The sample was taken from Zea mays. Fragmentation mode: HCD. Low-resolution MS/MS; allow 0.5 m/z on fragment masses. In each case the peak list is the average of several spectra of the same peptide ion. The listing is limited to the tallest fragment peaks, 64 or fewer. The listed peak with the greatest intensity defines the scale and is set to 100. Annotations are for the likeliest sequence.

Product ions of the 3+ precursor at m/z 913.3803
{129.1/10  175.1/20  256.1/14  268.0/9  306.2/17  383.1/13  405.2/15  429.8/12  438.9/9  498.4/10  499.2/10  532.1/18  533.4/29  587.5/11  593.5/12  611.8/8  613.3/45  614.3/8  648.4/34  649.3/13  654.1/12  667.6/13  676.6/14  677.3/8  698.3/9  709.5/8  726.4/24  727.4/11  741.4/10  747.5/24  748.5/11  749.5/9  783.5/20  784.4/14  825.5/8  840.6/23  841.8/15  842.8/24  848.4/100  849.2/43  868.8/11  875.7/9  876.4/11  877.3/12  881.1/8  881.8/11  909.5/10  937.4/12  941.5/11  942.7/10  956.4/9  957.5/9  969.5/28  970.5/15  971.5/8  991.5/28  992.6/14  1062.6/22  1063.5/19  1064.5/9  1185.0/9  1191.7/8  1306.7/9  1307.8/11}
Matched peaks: 175.1 y1, 306.2 y2, 405.2 y3, 533.4 y4, 648.4 y5, 747.5 y6, 876.4 y7, 438.9 y7++, 991.5 y8, 1062.6 y9, 1191.7 y10, 1306.7 y11, 654.1 y11++, 256.1 b2, 498.4 b4, 613.3 b5, 726.4 b6, 783.5 b7, 840.6 b8, 969.5 b9, 825.5 b15-H3PO4++, 941.5 a9 or y15-NH3++, 881.1 precursor-H3PO4+++, 614.3 b5 13C, 649.3 y5 13C, 727.4 b6 13C, 748.5 y6 13C, 841.8 b8 13C, 970.5 b9 13C, 992.6 y8 13C
Ranked matches:
1. VRLEDLGGES(ph)S(ph)EDEADEVDKVMR, probability 0.99
Molecular formula: C104H174N30O50P2S
Calculated mass: 2737.1191 Da
Share of listed intensity explained: 51%
Residues the ladder does not order: V1-R2, L3-E4, S10-E12